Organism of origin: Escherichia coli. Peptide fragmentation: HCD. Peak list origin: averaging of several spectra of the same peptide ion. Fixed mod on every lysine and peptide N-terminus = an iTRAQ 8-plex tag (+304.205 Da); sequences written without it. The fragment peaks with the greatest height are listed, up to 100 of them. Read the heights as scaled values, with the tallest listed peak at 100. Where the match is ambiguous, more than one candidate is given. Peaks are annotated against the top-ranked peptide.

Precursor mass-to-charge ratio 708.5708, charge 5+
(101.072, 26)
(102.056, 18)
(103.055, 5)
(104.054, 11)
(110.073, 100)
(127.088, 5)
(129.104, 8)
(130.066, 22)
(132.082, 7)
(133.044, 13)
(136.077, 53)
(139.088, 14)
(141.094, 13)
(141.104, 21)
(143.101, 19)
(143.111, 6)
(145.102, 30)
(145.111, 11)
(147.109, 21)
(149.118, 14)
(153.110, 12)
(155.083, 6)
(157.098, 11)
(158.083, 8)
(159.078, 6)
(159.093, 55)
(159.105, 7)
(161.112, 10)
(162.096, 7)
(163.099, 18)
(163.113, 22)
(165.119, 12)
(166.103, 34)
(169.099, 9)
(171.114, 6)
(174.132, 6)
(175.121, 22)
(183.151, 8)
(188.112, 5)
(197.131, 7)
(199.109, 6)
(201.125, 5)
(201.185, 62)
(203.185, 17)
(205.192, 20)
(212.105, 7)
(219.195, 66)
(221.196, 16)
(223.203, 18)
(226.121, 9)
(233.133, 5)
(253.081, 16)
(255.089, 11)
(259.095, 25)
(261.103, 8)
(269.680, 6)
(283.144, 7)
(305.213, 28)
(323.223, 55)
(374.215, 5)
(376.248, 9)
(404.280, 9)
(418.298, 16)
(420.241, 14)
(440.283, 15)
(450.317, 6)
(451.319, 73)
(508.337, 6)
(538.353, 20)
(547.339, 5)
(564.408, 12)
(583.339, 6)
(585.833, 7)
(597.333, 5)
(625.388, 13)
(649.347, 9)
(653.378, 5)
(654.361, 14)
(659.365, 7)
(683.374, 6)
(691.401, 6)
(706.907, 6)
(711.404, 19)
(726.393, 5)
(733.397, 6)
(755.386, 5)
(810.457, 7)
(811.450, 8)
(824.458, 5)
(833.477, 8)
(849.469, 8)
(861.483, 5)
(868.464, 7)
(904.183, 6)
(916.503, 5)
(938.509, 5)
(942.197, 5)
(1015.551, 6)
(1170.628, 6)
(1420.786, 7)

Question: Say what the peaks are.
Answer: {"101.072": "imm Q", "104.054": "imm M", "110.073": "imm H", "136.077": "imm Y", "159.093": "imm W", "269.680": "y2^2+", "305.213": "cleaved tag", "376.248": "b1", "451.319": "y1", "538.353": "y2", "585.833": "b9^2+", "625.388": "y3", "649.347": "b4", "654.361": "b10^2+", "659.365": "b16^3+", "811.450": "y5", "833.477": "b6", "849.469": "b14-H2O^2+", "868.464": "y6", "916.503": "b7-H2O", "1015.551": "y7", "1170.628": "b9", "1420.786": "b11"}

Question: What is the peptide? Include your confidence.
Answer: ATGDIATVHHLPPTLM[Oxidation]AQWYFGDASSK, probability 98%

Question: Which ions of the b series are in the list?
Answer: b1, b4, b6, b9, b10, b11 and b16.

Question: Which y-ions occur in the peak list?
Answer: y1, y2, y3, y5, y6 and y7.